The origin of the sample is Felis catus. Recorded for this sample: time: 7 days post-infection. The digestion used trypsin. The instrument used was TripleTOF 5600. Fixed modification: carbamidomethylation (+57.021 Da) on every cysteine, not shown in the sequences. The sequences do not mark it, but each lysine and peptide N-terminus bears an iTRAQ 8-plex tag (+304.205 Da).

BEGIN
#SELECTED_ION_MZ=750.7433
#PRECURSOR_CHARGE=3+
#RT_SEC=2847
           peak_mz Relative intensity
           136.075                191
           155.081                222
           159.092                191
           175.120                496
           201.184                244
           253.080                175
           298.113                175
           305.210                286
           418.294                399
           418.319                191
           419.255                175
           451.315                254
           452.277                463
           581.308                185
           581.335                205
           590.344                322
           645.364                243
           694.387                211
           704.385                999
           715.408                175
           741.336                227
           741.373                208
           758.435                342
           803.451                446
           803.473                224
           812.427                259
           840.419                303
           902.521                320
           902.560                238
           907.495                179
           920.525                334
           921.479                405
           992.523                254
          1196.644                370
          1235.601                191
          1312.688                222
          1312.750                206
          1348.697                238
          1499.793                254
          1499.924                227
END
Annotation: {"175.120": "y1 +R", "758.435": "y6", "921.479": "y7 +Y", "992.523": "y8 +A", "1235.601": "y10 +DQ", "1348.697": "y11 +L", "418.294": "b1 +I", "590.344": "b3 +GD", "704.385": "b4 +N", "803.451": "b5 +V", "902.521": "b6 +V", "1312.688": "b10-NH3", "136.075": "imm. Y", "159.092": "imm. W", "305.210": "whole tag"}
Proposed sequence: IGDNVVLDQAYLWQGVR (prob. 99%)
PTMs: only the fixed ones | Molecular formula: C95[13C]7H160N27[15N]O29 | Theoretical neutral mass: 2249.2111 Da | Mass error: -1.4 ppm | Bond coverage: 10 of 16 | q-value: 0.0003 | Source protein: Translation initiation factor eIF2B subunit epsilon (EIF2B5, A0ABI7ZZH3) | Organism: Felis catus | Measured neutral mass: 2249.208 Da | Order not fixed by the main ion series: G2-D3, D8-Q9, L12-V16